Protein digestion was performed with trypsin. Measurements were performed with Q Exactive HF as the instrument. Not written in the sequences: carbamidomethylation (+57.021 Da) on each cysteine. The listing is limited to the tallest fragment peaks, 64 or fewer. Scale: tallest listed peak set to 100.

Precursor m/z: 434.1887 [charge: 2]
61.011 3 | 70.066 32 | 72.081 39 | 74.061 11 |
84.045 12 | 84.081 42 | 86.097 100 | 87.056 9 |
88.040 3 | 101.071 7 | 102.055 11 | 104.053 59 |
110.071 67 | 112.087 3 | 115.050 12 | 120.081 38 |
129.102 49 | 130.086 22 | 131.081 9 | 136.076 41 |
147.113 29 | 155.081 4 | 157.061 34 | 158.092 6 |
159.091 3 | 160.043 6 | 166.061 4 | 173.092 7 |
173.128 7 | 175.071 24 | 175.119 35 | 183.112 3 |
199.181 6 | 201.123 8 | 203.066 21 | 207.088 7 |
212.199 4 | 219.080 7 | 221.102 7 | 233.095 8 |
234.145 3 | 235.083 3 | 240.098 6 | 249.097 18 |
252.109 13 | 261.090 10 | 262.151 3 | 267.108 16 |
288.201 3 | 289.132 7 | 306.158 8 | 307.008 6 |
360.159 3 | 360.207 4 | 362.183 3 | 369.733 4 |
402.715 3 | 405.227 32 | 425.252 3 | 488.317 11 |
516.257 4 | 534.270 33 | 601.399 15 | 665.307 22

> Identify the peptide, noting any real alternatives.
SDMEVMR (confident, 98%)

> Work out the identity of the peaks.
175.119 (y1), 306.158 (y2), 405.227 (y3), 534.270 (y4), 665.307 (y5), 203.066 (b2), 158.092 (y1-NH3), 289.132 (y2-NH3), 516.257 (y4-H2O), 175.071 (a2), 360.159 (int. MEV), 72.081 (V immonium), 84.045 (E-H2O immonium), 88.040 (D immonium), 102.055 (E immonium), 104.053 (M immonium), 112.087 (R-NH3 immonium)

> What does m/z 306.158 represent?
m/z 306.158 = y2; the last 2 residues (MR), charge 1+.

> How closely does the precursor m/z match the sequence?
Error +0.3 ppm vs. calculated m/z 434.1886.

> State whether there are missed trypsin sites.
None were missed.

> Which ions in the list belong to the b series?
b2.